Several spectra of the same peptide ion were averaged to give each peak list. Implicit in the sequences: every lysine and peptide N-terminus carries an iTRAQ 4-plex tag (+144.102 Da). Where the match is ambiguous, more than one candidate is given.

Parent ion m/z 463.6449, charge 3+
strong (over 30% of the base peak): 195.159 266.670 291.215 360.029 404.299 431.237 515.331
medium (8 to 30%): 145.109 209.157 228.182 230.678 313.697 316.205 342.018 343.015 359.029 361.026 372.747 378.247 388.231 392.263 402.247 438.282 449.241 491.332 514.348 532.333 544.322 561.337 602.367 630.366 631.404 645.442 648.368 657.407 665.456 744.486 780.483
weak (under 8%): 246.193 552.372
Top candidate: KDVLIQLK 0.99
Bonds covered: 6 of 7
Ion assignments: 145.109 = tag ion, 209.157 = b1^2, 266.670 = b2^2, 291.215 = y1, 316.205 = b3^2, 372.747 = b4^2, 404.299 = y2, 514.348 = y3-18, 515.331 = y3-17, 532.333 = b2, 631.404 = b3, 645.442 = y4, 744.486 = b4

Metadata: The analysed material came from Plasmodium falciparum. How were the ions fragmented? By HCD.